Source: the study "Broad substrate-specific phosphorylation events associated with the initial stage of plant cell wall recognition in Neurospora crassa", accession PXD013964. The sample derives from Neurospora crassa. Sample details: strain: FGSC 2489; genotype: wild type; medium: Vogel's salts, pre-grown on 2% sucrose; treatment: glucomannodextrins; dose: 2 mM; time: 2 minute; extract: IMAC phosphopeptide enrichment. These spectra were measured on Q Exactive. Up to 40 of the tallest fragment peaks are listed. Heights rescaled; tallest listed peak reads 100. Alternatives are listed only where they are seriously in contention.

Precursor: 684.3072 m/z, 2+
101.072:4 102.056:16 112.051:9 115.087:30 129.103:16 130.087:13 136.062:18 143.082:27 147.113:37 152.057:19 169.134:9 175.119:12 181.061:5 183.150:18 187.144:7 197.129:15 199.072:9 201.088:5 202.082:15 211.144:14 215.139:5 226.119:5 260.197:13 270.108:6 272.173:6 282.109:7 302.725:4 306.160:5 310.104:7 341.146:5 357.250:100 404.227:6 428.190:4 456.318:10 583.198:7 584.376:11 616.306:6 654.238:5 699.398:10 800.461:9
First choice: AAES(ph)ETDGAVPLK [98%]
Mods: phosphorylation on S4
Chemical formula: C54H91N14O25P
Error: -1.4 ppm
Bonds covered: 8 of 12
Stretches of unproven order: E3-E5, G8-A9
Interpreted peaks: {"102.056": "imm. E", "115.087": "a2", "129.103": "y1-H2O", "130.087": "y1-NH3", "143.082": "b2", "147.113": "y1", "169.134": "int(VP-CO)", "183.150": "int(PL-CO)", "197.129": "int(VP)", "201.088": "int(AE)", "211.144": "int(PL)", "260.197": "y2", "341.146": "b4-H3PO4", "357.250": "y3", "456.318": "y4", "584.376": "y6", "699.398": "y7", "800.461": "y8"}